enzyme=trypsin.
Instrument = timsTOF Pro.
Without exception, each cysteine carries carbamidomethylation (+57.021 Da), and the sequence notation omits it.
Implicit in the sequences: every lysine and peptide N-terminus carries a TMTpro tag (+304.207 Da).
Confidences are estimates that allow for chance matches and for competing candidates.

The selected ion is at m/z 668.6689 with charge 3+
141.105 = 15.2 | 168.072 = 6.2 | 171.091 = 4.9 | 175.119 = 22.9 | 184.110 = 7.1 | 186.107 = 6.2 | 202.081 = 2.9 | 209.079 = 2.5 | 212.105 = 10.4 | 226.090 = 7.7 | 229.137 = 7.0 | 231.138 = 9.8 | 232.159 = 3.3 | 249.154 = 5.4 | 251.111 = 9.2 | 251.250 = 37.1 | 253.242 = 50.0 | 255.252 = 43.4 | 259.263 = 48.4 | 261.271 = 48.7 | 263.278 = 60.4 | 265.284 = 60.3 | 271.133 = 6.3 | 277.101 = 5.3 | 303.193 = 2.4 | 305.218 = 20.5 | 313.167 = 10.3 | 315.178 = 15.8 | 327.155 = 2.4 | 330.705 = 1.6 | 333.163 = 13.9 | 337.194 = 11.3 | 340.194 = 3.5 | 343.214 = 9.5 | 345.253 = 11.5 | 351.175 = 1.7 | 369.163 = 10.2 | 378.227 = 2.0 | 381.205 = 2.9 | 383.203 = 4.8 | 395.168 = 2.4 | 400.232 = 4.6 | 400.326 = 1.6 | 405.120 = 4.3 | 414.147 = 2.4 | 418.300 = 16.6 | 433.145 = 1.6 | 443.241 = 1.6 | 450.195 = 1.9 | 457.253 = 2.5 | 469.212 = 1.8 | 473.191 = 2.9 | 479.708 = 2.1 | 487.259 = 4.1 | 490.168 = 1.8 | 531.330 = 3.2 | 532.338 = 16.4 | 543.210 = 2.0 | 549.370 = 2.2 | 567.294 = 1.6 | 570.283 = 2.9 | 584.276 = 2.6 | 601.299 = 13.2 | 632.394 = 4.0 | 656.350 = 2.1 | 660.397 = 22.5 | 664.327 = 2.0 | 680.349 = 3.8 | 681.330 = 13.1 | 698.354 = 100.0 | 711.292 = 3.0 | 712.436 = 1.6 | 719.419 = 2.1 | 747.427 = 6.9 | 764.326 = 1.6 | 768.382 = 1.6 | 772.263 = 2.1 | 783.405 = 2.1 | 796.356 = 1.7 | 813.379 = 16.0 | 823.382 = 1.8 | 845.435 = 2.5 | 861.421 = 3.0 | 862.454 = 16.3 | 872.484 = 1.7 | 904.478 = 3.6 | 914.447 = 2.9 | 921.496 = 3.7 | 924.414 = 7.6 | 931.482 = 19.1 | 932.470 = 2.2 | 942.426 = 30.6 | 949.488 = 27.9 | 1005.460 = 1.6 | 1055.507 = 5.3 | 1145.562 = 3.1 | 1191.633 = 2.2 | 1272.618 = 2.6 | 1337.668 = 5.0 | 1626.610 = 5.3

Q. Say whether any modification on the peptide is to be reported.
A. None.

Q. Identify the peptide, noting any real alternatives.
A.
1. LNQSDSIEDPNSPAGR, 99%

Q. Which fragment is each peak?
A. 175.119 [y1], 383.203 [y4-NH3], 400.232 [y4], 418.300 [b1], 487.259 [y5], 532.338 [b2], 584.276 [y6-NH3], 601.299 [y6], 632.394 [a3], 660.397 [b3], 680.349 [y7-H2O], 681.330 [y7-NH3], 698.354 [y7], 747.427 [b4], 796.356 [y8-NH3], 813.379 [y8], 845.435 [b5-NH3], 862.454 [b5], 921.496 [a6], 924.414 [y9-H2O], 931.482 [b6-H2O], 932.470 [b6-NH3], 942.426 [y9], 949.488 [b6], 1055.507 [y10]

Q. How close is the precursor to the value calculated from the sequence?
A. The theoretical m/z is 668.6700, which gives an error of -1.6 ppm.

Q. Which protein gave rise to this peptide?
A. Protein Hook homolog 3 (A0A8C2LUY1), residues 227 to 242; number of other genes with the same peptide: 1.